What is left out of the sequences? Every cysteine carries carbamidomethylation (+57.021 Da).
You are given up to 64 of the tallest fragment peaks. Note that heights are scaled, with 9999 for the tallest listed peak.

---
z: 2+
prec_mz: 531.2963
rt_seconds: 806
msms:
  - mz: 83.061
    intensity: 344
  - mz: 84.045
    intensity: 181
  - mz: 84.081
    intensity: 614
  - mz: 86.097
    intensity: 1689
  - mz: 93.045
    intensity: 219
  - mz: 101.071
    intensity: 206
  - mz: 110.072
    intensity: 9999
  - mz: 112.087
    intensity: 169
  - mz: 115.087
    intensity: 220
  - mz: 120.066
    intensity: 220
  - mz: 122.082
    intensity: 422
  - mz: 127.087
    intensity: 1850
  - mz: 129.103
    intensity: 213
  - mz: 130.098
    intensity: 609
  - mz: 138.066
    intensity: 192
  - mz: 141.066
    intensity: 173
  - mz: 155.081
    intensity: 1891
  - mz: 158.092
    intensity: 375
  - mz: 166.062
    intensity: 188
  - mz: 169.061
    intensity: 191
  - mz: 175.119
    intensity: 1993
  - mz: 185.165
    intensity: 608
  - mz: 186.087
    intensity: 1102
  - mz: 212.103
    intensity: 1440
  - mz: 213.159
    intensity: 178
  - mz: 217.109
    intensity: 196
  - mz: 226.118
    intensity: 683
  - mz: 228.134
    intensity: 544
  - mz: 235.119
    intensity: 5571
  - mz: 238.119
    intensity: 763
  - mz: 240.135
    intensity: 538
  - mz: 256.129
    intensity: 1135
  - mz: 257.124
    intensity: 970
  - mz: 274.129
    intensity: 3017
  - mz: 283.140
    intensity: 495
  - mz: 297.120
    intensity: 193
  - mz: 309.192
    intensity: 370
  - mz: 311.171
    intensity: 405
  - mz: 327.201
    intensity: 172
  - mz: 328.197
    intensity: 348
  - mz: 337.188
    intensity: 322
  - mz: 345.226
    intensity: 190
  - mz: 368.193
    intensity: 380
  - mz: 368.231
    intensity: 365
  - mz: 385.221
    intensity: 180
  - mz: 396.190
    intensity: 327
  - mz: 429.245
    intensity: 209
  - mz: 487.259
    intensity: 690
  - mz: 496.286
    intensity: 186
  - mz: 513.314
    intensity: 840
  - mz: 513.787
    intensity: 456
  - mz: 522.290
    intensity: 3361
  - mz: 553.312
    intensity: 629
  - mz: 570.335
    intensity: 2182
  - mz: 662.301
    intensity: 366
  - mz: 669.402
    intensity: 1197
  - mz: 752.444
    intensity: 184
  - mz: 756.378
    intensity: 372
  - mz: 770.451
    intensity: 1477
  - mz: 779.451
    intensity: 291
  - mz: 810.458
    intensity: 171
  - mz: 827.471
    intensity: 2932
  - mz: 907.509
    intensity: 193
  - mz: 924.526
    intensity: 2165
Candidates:
1. HPGTVGPAGIR, confident, 99%
Chemical formula: C46H76N16O13
Precursor error: +0.3 ppm
Cleavages seen: 8 of 10
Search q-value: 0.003
Source protein: Collagen alpha-2(I) chain (COL1A2, P08123)
Location: 1070-1080
Protein's organism: Homo sapiens
Neutral mass: 1060.578 Da
Termini: one end was not made by the enzyme
Interpreted peaks:
86.10,immonium L/I
110.07,immonium H
112.09,immonium R-NH3
127.09,internal PG-CO
155.08,internal PG
158.09,y1-NH3
175.12,y1
217.11,b2-H2O
226.12,internal GPA
235.12,b2
238.12,internal PGT-H2O
256.13,internal PGT
274.13,b3-H2O
283.14,internal GPAG
328.20,y3-NH3
345.23,y3
496.29,y5-NH3
513.31,y5
522.29,prec-H2O++
553.31,y6-NH3
570.34,y6
669.40,y7
752.44,y8-H2O
756.38,b9-H2O
770.45,y8
827.47,y9
924.53,y10

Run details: organism=Homo sapiens. Cryo-milled skin was extracted step-wise into a cellular fraction (NaCl/CHAPS), a soluble ECM fraction (chaotrope) and an insoluble ECM fraction (CNBr digest). Each fraction was digested by FASP with trypsin and analysed by nanoLC C18 120-min gradient on an LTQ Orbitrap Velos with top-20 CID. Sample details: material: skin, inner arm (sun-protected); extract: insoluble ECM fraction (CNBr digest). Protease used: trypsin. Instrument used: LTQ Orbitrap Velos.